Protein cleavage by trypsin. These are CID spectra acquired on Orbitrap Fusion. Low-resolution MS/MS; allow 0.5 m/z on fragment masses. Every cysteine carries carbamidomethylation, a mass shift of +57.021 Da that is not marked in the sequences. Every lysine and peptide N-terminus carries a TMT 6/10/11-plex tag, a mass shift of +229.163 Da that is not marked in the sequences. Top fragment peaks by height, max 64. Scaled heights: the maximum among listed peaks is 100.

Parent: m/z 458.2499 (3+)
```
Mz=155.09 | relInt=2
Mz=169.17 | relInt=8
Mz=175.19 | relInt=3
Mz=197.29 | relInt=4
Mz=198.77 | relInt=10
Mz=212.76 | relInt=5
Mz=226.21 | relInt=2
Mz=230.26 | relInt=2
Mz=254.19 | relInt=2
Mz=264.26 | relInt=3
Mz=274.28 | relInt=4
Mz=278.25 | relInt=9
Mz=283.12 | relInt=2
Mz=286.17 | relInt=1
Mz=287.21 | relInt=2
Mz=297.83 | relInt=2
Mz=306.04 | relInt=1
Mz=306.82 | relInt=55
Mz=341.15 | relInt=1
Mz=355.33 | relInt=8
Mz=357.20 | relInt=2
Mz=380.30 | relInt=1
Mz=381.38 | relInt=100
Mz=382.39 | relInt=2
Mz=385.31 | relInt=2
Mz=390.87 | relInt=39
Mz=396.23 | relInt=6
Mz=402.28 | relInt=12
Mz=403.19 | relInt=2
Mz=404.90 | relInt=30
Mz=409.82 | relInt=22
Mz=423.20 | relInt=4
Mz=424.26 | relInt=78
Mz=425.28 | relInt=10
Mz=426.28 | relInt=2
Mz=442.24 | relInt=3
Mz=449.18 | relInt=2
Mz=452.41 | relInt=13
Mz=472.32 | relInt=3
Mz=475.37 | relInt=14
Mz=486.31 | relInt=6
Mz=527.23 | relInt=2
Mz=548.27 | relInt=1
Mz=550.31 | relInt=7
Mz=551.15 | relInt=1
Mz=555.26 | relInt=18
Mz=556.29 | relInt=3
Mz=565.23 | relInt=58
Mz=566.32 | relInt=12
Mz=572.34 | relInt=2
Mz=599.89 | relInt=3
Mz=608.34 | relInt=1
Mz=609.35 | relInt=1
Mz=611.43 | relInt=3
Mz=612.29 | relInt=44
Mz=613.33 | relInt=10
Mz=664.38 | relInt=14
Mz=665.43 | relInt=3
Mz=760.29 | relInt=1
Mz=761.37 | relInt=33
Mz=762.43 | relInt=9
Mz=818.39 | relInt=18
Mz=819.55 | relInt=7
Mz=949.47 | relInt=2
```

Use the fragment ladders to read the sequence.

In neutral form, the 3+ precursor at m/z 458.2499 has a mass of 1371.728 Da.

y ladder from the C-terminus, baseline water + proton = 19.018:
y1 175.19: +156.17 = R
y2 274.28: +99.09 = V
y3 402.28: +128.00 = Q
y4 565.23: +162.95 = Y
y5 664.38: +99.15 = V
y6 761.37: +96.99 = P
y7 818.39: +57.02 = G
y8 949.47: +131.08 = M
End of the y ladder to MH+: 423.27 = maybe G + H, or P + P, after taking off the terminal +229.16; order not shown

From a start of one proton (1.007), the b ions read from the N-terminal end:
b1 287.21: +286.20 = G with the terminal +229.16
b2 424.26: +137.05 = H
b3 555.26: +131.00 = M
b4 612.29: +57.03 = G

Peptide match GHMGPVYQVR; calc. mass 1371.728 Da.

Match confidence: 99%
Fragment matches:
m/z 175.19: y1+
m/z 274.28: y2+
m/z 402.28: y3+
m/z 565.23: y4+
m/z 283.12: y4++
m/z 664.38: y5+
m/z 761.37: y6+
m/z 381.38: y6++
m/z 818.39: y7+
m/z 409.82: y7++
m/z 949.47: y8+
m/z 475.37: y8++
m/z 287.21: b1+
m/z 424.26: b2+
m/z 212.76: b2++
m/z 555.26: b3+
m/z 278.25: b3++
m/z 612.29: b4+
m/z 306.82: b4++
m/z 355.33: b5++
m/z 404.90: b6++
m/z 486.31: b7++
m/z 550.31: b8++
m/z 599.89: b9++
m/z 527.23: a3+
m/z 452.41: prec-H2O+++
m/z 403.19: y3+ iso1
m/z 425.28: b2+ iso1
m/z 556.29: b3+ iso1
m/z 566.32: y4+ iso1
m/z 613.33: b4+ iso1
m/z 665.43: y5+ iso1
m/z 762.43: y6+ iso1
m/z 819.55: y7+ iso1